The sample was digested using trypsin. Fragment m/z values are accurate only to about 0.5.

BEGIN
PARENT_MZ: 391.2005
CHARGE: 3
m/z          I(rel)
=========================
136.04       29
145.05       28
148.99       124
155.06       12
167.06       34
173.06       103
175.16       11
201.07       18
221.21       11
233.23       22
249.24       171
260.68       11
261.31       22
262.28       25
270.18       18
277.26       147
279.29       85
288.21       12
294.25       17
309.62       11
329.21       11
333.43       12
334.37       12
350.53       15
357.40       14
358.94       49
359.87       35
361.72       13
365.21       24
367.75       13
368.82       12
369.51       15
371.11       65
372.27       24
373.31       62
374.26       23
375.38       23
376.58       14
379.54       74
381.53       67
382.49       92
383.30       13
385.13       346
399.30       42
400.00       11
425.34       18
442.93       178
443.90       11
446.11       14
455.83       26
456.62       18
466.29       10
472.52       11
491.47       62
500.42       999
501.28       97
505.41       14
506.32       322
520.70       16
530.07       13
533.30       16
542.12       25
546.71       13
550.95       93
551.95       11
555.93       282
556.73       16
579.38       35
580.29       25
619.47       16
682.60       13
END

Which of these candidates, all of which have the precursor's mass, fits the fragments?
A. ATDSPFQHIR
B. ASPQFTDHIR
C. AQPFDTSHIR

A
Ion matches (b and y): 14 for A, 7 for B and 7 for C.

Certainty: confident
Interpreted peaks: 173.06 is b(2)+, 277.26 is y(4)++, 385.13 is precursor-H2O+++, 399.30 is y(6)++, 442.93 is y(7)++ or b(8)++, 500.42 is y(8)++, 550.95 is y(9)++